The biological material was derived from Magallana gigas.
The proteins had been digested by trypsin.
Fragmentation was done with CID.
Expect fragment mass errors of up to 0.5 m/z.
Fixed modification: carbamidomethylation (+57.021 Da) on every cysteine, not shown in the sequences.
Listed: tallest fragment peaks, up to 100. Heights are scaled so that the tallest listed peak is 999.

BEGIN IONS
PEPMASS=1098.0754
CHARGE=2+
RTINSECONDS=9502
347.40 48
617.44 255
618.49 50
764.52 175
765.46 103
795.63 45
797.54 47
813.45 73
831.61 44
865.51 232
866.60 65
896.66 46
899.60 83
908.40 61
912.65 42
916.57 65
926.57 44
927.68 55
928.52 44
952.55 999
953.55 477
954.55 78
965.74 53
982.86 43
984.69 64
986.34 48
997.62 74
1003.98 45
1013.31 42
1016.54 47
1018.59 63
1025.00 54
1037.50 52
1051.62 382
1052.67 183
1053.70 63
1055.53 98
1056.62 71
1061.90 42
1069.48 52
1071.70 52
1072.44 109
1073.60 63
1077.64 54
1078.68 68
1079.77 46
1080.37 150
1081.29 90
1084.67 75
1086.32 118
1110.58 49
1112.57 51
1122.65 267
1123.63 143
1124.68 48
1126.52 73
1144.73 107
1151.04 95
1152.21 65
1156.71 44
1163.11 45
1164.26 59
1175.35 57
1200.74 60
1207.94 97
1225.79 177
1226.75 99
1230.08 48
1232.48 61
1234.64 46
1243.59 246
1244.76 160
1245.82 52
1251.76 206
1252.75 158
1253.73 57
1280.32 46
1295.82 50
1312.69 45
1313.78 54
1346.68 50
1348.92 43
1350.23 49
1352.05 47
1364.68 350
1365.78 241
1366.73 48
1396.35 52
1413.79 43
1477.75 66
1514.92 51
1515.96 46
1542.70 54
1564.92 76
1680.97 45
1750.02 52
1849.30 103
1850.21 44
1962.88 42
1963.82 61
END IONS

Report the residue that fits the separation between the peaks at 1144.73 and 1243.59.
The step is 98.86; valine (V) has residue mass 99.07 and matches it.

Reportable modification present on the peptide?
The answer is no.

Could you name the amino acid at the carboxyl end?
The residue is lysine (K).

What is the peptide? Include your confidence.
IESSVDSILEAVSTFGNVISK, probability 99%

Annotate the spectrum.
347.40 is y3+; 617.44 is y6+; 764.52 is y7+; 865.51 is y8+; 952.55 is y9+; 1051.62 is y10+; 1122.65 is y11+; 1251.76 is y12+; 1364.68 is y13+; 1477.75 is y14+; 1564.92 is y15+; 1144.73 is b11+; 1243.59 is b12+; 1750.02 is b17+; 1234.64 is y12-NH3+; 1346.68 is y13-H2O+; 813.45 is b8-H2O+; 926.57 is b9-H2O+; 1055.53 is b10-H2O+; 1126.52 is b11-H2O+; 1225.79 is b12-H2O+; 1312.69 is b13-H2O+; 1413.79 is b14-H2O+; 916.57 is a9+; 618.49 is y6+ iso1; 765.46 is y7+ iso1; 866.60 is y8+ iso1; 953.55 is y9+ iso1; 1052.67 is y10+ iso1; 1056.62 is b10-H2O+ iso1; 1123.63 is y11+ iso1; 1226.75 is b12-H2O+ iso1; 1244.76 is b12+ iso1; 1252.75 is y12+ iso1; 1365.78 is y13+ iso1

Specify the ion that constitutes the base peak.
The ion observed at m/z 952.55 is y9+. It represents the last 9 residues (STFGNVISK), charge 1+.

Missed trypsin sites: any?
No missed cleavages.

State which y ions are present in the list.
y3, y6, y7, y8, y9, y10, y11, y12, y13, y14 and y15.

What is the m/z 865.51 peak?
Peak at m/z 865.51, assigned y8+: the last 8 residues (TFGNVISK), charge 1+.